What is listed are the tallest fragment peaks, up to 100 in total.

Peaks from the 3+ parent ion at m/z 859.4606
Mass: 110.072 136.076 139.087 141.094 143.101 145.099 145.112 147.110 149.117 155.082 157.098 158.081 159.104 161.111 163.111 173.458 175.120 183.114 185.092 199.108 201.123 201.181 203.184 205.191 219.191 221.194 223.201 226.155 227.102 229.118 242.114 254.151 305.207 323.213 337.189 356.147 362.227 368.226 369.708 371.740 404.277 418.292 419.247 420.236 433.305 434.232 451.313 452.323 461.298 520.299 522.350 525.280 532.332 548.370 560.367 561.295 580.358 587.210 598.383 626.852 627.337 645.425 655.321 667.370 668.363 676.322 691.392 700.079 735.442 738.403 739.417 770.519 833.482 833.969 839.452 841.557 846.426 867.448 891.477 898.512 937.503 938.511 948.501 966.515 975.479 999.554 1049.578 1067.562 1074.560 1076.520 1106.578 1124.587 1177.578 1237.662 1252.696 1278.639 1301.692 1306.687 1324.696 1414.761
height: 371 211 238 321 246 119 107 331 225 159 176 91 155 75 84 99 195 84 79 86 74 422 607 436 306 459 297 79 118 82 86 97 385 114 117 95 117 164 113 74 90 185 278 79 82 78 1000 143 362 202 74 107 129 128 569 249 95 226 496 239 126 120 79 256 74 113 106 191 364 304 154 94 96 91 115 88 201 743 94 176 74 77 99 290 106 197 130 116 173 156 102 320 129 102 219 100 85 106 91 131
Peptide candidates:
1. (itraq8)-NTFAEVTGLSPGVTYHFK(itraq8)	secure, 99%
Modified residues: an iTRAQ 8-plex tag on the N-terminus and an iTRAQ 8-plex tag on K18; Elemental formula: C105[13C]14H182N28[15N]2O33; Calculated monoisotopic mass: 2575.3896 Da; Precursor mass error: -11.5 ppm; Share of listed intensity explained: 35%; Backbone bonds with an ion: 14 of 17; Order not fixed by the main ion series: N1-T2, P11-V13
Fragment ions:
  451.31 y1+
  598.38 y2+
  735.44 y3+
  368.23 y3++
  898.51 y4+
  999.55 y5+
  1252.70 y8+
  626.85 y8++
  520.30 b2+
  667.37 b3+
  738.40 b4+
  867.45 b5+
  966.52 b6+
  1067.56 b7+
  1124.59 b8+
  1237.66 b9+
  1324.70 b10+
  433.31 y1-H2O+
  948.50 b6-H2O+
  1106.58 b8-H2O+
  1306.69 b10-H2O+
  839.45 a5+
  242.11 int(SPG)
  254.15 int(PGV)
  655.32 int(PGVTYH)
  110.07 imm(H)
  136.08 imm(Y)

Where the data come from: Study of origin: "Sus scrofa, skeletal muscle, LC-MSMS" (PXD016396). Taxon: Sus scrofa domesticus. Cleaved with trypsin. Setup: Orbitrap Fusion, HCD.